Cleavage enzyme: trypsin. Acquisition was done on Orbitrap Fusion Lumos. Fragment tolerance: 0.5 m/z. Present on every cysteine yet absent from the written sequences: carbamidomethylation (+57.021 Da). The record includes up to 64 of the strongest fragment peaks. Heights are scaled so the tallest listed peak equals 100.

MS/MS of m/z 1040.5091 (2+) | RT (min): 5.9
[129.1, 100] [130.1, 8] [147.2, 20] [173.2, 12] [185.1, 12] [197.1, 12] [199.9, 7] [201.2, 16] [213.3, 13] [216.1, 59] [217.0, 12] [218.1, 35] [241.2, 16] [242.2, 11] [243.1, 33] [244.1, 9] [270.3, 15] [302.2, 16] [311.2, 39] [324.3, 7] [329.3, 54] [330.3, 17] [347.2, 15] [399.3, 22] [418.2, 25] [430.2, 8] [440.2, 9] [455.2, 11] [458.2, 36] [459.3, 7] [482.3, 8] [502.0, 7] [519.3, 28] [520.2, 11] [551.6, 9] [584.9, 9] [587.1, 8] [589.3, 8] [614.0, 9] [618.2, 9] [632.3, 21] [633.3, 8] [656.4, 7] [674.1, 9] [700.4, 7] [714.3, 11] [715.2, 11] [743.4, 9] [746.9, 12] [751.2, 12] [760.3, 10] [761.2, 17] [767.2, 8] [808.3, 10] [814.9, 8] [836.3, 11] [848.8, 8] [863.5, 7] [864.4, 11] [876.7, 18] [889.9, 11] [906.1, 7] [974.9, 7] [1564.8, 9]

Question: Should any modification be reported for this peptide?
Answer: Negative.

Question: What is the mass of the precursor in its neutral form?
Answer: 2079.004 Da, the result of (m/z minus 1.00728) times 2.

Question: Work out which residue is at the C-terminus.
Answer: Lysine (K)

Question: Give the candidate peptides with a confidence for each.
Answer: SKIEMEETDKEQLTAEAK (99%)

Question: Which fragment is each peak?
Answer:
  147.2 y1
  218.1 y2
  347.2 y3
  418.2 y4
  519.3 y5
  632.3 y6
  760.3 y7
  876.7 y15++
  216.1 b2
  329.3 b3
  458.2 b4
  589.3 b5
  129.1 y1-H2O
  743.4 y7-NH3
  311.2 b3-H2O
  440.2 b4-H2O
  700.4 b6-H2O
  430.2 a4
  459.3 b4 13C
  520.2 y5 13C
  633.3 y6 13C